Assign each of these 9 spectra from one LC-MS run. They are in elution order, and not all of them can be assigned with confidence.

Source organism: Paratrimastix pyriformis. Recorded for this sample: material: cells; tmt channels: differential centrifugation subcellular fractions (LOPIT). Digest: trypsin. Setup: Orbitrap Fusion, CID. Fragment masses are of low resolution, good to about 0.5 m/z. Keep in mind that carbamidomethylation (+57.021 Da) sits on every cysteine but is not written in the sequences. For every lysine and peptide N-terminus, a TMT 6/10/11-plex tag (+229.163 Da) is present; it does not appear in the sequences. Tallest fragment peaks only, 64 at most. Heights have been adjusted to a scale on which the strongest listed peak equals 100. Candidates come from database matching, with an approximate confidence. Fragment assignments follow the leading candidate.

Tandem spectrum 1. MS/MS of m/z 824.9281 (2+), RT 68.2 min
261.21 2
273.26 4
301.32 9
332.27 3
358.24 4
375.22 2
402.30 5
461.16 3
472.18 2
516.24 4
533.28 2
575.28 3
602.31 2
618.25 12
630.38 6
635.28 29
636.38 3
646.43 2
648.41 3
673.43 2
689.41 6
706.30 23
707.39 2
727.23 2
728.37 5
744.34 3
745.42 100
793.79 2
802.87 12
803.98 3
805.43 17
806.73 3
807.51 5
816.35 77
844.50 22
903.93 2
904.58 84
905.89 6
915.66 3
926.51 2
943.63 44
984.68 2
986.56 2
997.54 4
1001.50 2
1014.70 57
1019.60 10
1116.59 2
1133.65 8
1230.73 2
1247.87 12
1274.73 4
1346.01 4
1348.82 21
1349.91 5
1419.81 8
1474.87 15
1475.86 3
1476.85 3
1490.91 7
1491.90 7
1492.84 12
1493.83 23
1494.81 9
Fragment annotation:
| m/z | ion |
|---|---|
| 273.26 | a1 |
| 301.32 | b1 |
| 358.24 | y3-NH3 |
| 375.22 | y3 |
| 402.30 | b2 |
| 516.24 | b3 |
| 630.38 | b4 |
| 635.28 | y5 |
| 636.38 | y5 iso1 |
| 689.41 | y6-NH3 |
| 706.30 | y6 |
| 707.39 | y6 iso1 |
| 728.37 | b5-NH3 |
| 745.42 | b5 |
| 805.43 | y7 |
| 816.35 | prec-H2O++ |
| 844.50 | b6 |
| 904.58 | y8 |
| 915.66 | a7 |
| 926.51 | b7-NH3 |
| 943.63 | b7 |
| 986.56 | a8 |
| 997.54 | b8-NH3 |
| 1001.50 | y9-H2O |
| 1014.70 | b8 |
| 1019.60 | y9 |
| 1116.59 | y10-NH3 |
| 1133.65 | y10 |
| 1230.73 | y11-NH3 |
| 1247.87 | y11 |
| 1274.73 | b10 |
| 1348.82 | y12 |
| 1349.91 | y12 iso1 |
| 1474.87 | b12 |
| 1475.86 | b12 iso1 |
Rank 1: ATNNDVVAPYAQ[+0.9840]R, 0.99
Protein: Glutamate dehydrogenase (PAPYR_6291, A0ABQ8UHX7)

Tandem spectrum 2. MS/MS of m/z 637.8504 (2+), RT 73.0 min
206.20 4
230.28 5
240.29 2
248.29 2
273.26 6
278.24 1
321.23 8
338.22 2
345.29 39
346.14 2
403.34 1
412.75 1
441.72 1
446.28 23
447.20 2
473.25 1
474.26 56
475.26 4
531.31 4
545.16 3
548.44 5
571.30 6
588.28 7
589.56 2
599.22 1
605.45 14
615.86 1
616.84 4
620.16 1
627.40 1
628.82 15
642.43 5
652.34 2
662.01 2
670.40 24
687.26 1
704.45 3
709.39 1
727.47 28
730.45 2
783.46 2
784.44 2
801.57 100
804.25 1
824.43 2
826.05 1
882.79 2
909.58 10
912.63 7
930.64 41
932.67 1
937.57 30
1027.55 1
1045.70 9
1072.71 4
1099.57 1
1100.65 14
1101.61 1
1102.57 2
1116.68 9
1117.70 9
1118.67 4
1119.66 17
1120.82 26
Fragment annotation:
| m/z | ion |
|---|---|
| 321.23 | y2-NH3 |
| 338.22 | y2 |
| 345.29 | b1 |
| 446.28 | a2 |
| 474.26 | b2 |
| 475.26 | b2 iso1 |
| 531.31 | y4-NH3 |
| 548.44 | y4 |
| 571.30 | b3 |
| 605.45 | y5 |
| 628.82 | prec-H2O++ |
| 642.43 | a4 |
| 652.34 | b4-H2O |
| 670.40 | b4 |
| 704.45 | y6 |
| 727.47 | b5 |
| 784.44 | y7-NH3 |
| 801.57 | y7 |
| 824.43 | b6 |
| 909.58 | a7 |
| 912.63 | y8-H2O |
| 930.64 | y8 |
| 937.57 | b7 |
| 1072.71 | a8 |
| 1100.65 | b8 |
| 1101.61 | b8 iso1 |
Rank 1: DQ[+0.9840]PVGPIYR, 0.99
Protein: 60S ribosomal protein L18a (PAPYR_6973, A0ABQ8UL49)

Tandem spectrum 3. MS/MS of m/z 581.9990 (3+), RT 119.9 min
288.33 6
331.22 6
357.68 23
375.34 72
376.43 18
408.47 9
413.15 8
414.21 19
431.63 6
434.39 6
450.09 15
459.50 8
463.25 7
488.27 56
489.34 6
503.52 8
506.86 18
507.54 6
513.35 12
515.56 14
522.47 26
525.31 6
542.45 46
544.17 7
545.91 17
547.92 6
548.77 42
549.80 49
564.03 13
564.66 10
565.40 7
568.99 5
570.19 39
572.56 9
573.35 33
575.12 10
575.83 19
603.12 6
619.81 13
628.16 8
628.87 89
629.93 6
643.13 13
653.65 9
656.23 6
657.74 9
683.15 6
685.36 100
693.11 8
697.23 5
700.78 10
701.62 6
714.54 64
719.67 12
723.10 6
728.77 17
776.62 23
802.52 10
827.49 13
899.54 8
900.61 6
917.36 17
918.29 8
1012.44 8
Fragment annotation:
| m/z | ion |
|---|---|
| 288.33 | y2 |
| 375.34 | y3 |
| 376.43 | y3 iso1 |
| 459.50 | y8++ |
| 488.27 | y4 |
| 489.34 | y4 iso1 |
| 513.35 | b8-H2O++ |
| 522.47 | b8++ |
| 619.81 | b10-H2O++ |
| 628.87 | b10++ |
| 685.36 | b11++ |
| 714.54 | b5 |
| 776.62 | b13-H2O++ |
| 802.52 | y7 |
| 827.49 | b6 |
| 899.54 | y8-H2O |
| 917.36 | y8 |
| 918.29 | y8 iso1 |
Rank 1: GLNEAIDTNVLSLR, 0.99
Protein: Uridine kinase (PAPYR_9417, A0ABQ8UFN3)

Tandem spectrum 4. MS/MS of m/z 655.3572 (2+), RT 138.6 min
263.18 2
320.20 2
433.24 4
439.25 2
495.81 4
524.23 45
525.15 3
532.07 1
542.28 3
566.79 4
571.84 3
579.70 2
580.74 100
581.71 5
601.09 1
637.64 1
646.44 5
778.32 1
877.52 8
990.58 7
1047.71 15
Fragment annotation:
| m/z | ion |
|---|---|
| 263.18 | y2 |
| 320.20 | y3 |
| 433.24 | y4 |
| 646.44 | prec-H2O++ |
| 877.52 | b6 |
| 990.58 | b7 |
| 1047.71 | b8 |
Rank 1: TMQTSVLGIM, 0.90
Protein: UDP-glucuronic acid decarboxylase 1 (PAPYR_10609, A0ABQ8U5L2)

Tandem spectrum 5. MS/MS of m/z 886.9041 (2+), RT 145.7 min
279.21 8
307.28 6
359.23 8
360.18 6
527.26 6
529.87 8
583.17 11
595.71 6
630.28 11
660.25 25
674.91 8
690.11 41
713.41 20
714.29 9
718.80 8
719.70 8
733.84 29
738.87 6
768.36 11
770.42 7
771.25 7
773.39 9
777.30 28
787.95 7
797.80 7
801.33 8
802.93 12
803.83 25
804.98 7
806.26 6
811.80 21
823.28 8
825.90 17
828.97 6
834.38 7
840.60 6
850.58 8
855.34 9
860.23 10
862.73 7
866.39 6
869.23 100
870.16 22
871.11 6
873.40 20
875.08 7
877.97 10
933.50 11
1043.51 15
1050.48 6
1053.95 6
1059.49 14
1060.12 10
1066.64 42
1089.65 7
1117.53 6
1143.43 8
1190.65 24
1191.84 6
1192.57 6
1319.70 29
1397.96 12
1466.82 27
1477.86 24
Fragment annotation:
| m/z | ion |
|---|---|
| 307.28 | y3 |
| 583.17 | y5 |
| 630.28 | b4 |
| 855.34 | b6-H2O |
| 873.40 | b6 |
| 877.97 | prec-H2O++ |
| 1059.49 | b7 |
| 1143.43 | y9 |
| 1190.65 | b8 |
| 1191.84 | b8 iso1 |
| 1319.70 | b9 |
Rank 1: ASEIDQWMEFSSN, 0.99
Protein: glutamate--tRNA ligase (PAPYR_6554, A0ABQ8UM84)

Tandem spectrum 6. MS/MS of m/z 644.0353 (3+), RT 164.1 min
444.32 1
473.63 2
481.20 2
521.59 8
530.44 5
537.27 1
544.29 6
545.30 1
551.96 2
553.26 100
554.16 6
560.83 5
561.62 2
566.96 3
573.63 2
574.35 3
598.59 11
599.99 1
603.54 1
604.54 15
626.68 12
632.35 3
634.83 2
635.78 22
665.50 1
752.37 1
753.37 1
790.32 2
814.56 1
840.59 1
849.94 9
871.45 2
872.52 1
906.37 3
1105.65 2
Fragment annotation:
| m/z | ion |
|---|---|
| 530.44 | b8++ |
| 544.29 | b3 |
| 545.30 | b3 iso1 |
| 849.94 | b15++ |
| 871.45 | y9 |
| 872.52 | y9 iso1 |
| 906.37 | b16++ |
Rank 1: TNVLMGTLSPAQLAAIT, 0.60

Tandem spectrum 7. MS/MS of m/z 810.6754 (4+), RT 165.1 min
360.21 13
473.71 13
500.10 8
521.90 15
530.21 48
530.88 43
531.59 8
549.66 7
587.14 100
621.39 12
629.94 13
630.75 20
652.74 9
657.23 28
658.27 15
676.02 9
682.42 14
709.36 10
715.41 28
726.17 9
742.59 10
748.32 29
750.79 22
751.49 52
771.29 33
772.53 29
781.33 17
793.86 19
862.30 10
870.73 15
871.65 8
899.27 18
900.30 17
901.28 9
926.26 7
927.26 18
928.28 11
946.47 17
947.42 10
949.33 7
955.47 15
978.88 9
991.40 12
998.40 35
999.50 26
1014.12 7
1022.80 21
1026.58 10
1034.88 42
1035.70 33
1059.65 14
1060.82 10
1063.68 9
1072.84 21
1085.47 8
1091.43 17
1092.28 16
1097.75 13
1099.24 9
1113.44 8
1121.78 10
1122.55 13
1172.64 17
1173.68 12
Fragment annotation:
| m/z | ion |
|---|---|
| 360.21 | y3 |
| 500.10 | y9++ |
| 530.21 | b8++ |
| 549.66 | y10++ |
| 657.23 | y6 |
| 658.27 | y6 iso1 |
| 771.29 | y7 |
| 870.73 | y17++ |
| 899.27 | y8 |
| 927.26 | y18++ |
| 946.47 | b7 |
| 947.42 | b7 iso1 |
| 991.40 | y19++ |
| 998.40 | y9 |
| 999.50 | y9 iso1 |
| 1034.88 | y20++ |
| 1059.65 | b8 |
| 1060.82 | b8 iso1 |
| 1121.78 | b20++ |
| 1172.64 | b9 |
| 1173.68 | b9 iso1 |
Rank 1: DVTGTENLISQLDANTAAVVVQNPTVFGH, 0.90

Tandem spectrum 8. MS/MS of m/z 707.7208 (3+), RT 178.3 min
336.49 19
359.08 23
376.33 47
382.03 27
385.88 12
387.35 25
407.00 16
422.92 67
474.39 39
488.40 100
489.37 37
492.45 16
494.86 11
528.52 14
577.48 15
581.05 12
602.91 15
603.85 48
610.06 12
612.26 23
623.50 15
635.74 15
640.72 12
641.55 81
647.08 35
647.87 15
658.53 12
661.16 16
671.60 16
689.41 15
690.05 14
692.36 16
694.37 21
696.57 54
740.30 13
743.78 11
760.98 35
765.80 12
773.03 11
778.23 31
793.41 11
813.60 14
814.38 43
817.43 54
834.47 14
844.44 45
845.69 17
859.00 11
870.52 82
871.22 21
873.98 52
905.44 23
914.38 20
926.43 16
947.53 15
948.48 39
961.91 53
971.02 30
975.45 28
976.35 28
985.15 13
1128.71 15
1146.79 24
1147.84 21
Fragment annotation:
| m/z | ion |
|---|---|
| 382.03 | y3 |
| 778.23 | b14++ |
| 814.38 | b15++ |
| 844.44 | b7 |
| 870.52 | b16++ |
| 975.45 | b8 |
| 1146.79 | y11 |
| 1147.84 | y11 iso1 |
Rank 1: TASNIGAMPGLELAAISIY, 0.90
Protein: Uncharacterized protein (PAPYR_9567, A0ABQ8U828)

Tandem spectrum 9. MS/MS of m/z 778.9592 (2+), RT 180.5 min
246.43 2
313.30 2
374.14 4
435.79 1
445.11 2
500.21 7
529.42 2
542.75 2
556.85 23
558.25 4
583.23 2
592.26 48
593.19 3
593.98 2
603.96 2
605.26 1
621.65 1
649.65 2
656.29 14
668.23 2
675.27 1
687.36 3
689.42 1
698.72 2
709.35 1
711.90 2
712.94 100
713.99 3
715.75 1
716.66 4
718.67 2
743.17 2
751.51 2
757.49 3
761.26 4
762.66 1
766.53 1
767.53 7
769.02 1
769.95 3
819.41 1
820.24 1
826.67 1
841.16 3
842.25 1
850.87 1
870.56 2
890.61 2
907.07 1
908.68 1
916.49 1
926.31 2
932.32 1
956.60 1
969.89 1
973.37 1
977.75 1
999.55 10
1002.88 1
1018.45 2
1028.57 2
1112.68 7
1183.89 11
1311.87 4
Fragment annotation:
| m/z | ion |
|---|---|
| 374.14 | y3 |
| 445.11 | y4 |
| 529.42 | b3 |
| 558.25 | y5 |
| 687.36 | y6 |
| 757.49 | b5 |
| 769.95 | prec-H2O++ |
| 870.56 | b6 |
| 999.55 | b7 |
| 1112.68 | b8 |
| 1183.89 | b9 |
| 1311.87 | b10 |
Rank 1: SLVEVLELAQLN, 0.90
Protein: E3 ubiquitin-protein ligase HERC2 (PAPYR_6903, A0ABQ8UH86)